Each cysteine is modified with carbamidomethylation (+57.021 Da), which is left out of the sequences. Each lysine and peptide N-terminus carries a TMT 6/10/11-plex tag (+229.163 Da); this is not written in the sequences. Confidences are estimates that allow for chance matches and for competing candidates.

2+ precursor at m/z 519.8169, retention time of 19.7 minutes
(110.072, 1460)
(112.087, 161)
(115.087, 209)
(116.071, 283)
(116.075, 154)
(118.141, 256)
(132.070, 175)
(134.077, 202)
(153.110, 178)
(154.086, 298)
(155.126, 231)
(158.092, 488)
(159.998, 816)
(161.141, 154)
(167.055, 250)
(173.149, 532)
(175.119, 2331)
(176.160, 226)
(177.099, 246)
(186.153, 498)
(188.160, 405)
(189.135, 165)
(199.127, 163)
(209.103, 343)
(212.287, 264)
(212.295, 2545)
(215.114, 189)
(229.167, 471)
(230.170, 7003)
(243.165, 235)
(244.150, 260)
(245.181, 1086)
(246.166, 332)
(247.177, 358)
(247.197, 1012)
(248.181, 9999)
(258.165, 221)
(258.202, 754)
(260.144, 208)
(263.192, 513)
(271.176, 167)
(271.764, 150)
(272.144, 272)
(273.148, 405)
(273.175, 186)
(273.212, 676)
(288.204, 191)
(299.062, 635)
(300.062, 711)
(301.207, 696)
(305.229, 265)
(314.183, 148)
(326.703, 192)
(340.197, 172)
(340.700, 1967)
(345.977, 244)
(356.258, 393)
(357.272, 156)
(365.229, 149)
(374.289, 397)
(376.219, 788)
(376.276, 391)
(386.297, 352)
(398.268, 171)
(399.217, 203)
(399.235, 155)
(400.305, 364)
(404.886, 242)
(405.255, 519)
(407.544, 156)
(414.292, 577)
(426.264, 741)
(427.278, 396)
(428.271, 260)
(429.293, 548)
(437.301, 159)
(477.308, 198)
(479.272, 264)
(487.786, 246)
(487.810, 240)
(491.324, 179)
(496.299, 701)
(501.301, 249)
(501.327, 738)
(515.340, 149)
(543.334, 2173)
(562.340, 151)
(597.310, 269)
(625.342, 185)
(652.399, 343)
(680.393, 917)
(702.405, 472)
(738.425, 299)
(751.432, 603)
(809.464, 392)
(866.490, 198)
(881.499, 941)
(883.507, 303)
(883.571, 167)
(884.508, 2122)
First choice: AIEHALR (prob. 0.99)
Mass error: +0.7 ppm | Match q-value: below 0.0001 | Observed mass: 1037.619 Da | Residues the ladder does not order: none
Marked peaks: H immonium at 110.072, R-NH3 immonium at 112.087, y(1)-NH3 at 158.092, y(1) at 175.119, cleaved tag at 230.170, y(2)-NH3 at 271.176, a(1) at 273.212, y(2) at 288.204, b(1) at 301.207, b(4)^2 at 340.700, b(5)^2 at 376.219, a(2) at 386.297, b(2) at 414.292, y(4)-NH3 at 479.272, y(4) at 496.299, a(3) at 515.340, b(3) at 543.334, y(5) at 625.342, a(4) at 652.399, b(4) at 680.393, y(6) at 738.425, b(5) at 751.432

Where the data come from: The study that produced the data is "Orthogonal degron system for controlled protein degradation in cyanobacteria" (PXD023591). The origin of the sample is Synechococcus elongatus PCC 7942 = FACHB-805. Sample conditions: strain: PCC 7942; method: TMT labelling, nanoLC-MS/MS Q Exactive HF-X, HCD DDA; mixed conditions: uninduced, 2 h induced, 4 h induced degron system (3 replicates each). The protein sample was treated with trypsin for digestion.